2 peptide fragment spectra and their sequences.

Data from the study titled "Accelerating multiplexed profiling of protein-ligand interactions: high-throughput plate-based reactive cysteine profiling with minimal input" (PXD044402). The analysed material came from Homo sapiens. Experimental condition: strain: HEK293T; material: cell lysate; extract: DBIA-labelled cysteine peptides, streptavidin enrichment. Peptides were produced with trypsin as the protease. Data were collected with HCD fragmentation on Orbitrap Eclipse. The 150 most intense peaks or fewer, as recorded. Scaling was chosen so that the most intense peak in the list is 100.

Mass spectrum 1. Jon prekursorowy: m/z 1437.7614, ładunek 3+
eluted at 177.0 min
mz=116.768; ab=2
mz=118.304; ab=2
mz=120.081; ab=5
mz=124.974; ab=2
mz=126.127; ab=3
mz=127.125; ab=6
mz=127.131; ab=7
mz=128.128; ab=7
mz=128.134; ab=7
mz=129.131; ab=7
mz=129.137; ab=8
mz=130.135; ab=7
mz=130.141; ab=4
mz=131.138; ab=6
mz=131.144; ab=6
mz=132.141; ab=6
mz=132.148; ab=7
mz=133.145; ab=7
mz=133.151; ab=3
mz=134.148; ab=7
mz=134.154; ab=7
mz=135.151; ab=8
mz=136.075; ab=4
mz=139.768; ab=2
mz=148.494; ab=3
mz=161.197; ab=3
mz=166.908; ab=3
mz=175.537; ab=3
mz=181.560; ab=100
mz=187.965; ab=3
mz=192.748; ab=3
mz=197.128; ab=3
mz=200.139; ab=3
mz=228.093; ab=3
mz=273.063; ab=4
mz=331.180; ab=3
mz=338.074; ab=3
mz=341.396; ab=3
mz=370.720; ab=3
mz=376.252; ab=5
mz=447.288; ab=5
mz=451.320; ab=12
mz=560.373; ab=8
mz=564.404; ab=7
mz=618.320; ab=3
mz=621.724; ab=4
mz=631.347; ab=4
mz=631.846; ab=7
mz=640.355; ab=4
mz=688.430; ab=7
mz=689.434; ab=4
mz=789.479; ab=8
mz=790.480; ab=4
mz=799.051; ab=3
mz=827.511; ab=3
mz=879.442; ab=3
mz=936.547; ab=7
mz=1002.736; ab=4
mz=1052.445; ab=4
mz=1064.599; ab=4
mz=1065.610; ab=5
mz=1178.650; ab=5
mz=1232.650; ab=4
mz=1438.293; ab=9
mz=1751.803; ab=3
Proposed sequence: [+304.2071]-AAIQTFQNTYQVLAVTFNDTSDQIISGGIDNDIK[+304.2071] as its M+2 isotope (good, 85%); alternatively anything else (speculative, 15%)
Modifications: a TMTpro tag on the N-terminus and a TMTpro tag on K34; Chemical formula: C178[13C]14H304N44[15N]4O63; Explained intensity: 50%; Measured neutral mass: 4310.262 Da (M+2 peak)
Annotation: 120.081 -> imm F, 126.127 -> reporter, 127.125 -> reporter, 127.131 -> reporter, 128.128 -> reporter, 128.134 -> reporter, 129.131 -> reporter, 129.137 -> reporter, 130.135 -> reporter, 130.141 -> reporter, 131.138 -> reporter, 131.144 -> reporter, 132.141 -> reporter, 132.148 -> reporter, 133.145 -> reporter, 133.151 -> reporter, 134.148 -> reporter, 134.154 -> reporter, 135.151 -> reporter, 136.075 -> imm Y, 376.252 -> b1+, 447.288 -> b2+, 451.320 -> y1+, 560.373 -> b3+, 564.404 -> y2+, 688.430 -> b4+, 689.434 -> b4+ M+1, 789.479 -> b5+, 790.480 -> b5+ M+1, 936.547 -> b6+, 1064.599 -> b7+, 1065.610 -> b7+ M+1, 1178.650 -> b8+

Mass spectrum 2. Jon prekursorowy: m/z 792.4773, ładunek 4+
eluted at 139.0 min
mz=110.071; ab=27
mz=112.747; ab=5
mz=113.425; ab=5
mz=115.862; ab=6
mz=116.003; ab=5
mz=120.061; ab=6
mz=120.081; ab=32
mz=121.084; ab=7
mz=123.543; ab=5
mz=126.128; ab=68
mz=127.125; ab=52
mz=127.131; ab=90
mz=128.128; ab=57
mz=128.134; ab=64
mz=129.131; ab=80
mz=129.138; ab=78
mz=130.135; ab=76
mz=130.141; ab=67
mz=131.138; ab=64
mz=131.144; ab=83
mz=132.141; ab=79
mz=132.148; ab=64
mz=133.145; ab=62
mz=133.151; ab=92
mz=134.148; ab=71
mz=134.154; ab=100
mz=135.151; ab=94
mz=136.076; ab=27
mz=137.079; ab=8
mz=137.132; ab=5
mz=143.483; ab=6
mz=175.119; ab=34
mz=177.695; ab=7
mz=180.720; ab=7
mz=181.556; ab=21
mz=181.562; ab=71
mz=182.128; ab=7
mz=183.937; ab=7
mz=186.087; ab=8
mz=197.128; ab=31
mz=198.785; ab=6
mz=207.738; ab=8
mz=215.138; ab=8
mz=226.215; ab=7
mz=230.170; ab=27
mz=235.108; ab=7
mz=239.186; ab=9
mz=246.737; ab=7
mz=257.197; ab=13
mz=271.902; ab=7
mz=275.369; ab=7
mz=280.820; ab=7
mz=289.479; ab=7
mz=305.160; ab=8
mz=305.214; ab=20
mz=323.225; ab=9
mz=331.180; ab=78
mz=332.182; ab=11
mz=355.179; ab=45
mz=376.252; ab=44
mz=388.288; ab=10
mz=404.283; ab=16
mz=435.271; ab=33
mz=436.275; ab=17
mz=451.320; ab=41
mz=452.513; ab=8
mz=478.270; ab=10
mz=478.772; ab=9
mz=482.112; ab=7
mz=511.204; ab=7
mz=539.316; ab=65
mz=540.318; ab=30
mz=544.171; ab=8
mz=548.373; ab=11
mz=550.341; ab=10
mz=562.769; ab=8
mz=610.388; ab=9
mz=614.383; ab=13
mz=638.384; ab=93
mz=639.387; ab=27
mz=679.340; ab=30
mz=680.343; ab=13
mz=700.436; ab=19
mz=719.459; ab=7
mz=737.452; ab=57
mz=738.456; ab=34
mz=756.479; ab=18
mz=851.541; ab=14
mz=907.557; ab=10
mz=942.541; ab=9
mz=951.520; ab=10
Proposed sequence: [+304.2071]-AYVVLGQFLVLK[+304.2071]K[+304.2071]DEDLFR as its M+1 isotope (good, 90%)
Modifications: a TMTpro tag on the N-terminus, a TMTpro tag on K12 and a TMTpro tag on K13; Chemical formula: C131[13C]21H244N28[15N]6O37; Explained intensity: 73%; Measured neutral mass: 3165.880 Da (M+1 peak)
Annotation: 120.081 -> imm F, 121.084 -> imm F M+1, 126.128 -> reporter, 127.125 -> reporter, 127.131 -> reporter, 128.128 -> reporter, 128.134 -> reporter, 129.131 -> reporter, 129.138 -> reporter, 130.135 -> reporter, 130.141 -> reporter, 131.138 -> reporter, 131.144 -> reporter, 132.141 -> reporter, 132.148 -> reporter, 133.145 -> reporter, 133.151 -> reporter, 134.148 -> reporter, 134.154 -> reporter, 135.151 -> reporter, 136.076 -> imm Y, 137.079 -> imm Y M+1, 175.119 -> y1+, 305.160 -> y2-NH3+, 305.214 -> tag ion, 376.252 -> b1+, 435.271 -> y3+, 436.275 -> y3+ M+1, 539.316 -> b2+, 540.318 -> b2+ M+1, 610.388 -> a3+, 638.384 -> b3+, 639.387 -> b3+ M+1, 679.340 -> y5+, 680.343 -> y5+ M+1, 737.452 -> b4+, 738.456 -> b4+ M+1, 907.557 -> b6+